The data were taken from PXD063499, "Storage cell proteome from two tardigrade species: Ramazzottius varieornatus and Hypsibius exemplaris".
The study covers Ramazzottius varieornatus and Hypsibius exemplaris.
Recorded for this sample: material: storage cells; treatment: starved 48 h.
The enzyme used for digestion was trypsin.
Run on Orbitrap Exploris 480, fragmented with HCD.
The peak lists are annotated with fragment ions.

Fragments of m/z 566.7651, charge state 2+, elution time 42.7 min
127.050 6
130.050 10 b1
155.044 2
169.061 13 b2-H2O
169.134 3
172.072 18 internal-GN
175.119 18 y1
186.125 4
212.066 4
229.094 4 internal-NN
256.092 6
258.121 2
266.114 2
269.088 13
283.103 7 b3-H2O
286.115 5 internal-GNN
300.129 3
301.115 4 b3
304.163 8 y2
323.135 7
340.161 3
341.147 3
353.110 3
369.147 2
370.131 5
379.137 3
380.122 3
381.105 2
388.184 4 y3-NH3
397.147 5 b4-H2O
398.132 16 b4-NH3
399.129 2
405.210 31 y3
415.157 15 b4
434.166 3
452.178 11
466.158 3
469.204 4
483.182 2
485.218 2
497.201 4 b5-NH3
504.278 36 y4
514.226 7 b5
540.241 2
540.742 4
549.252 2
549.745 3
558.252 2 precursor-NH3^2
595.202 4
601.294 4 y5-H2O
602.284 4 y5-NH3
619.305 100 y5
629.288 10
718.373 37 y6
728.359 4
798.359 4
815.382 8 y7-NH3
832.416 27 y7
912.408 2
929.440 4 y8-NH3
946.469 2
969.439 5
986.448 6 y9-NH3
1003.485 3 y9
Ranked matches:
  [+42.0106]-SGNNVDVTER: 0.99
Modifications: acetylation on the N-terminus
Precursor error: +0.0 ppm
Backbone bonds with an ion: 8 of 9
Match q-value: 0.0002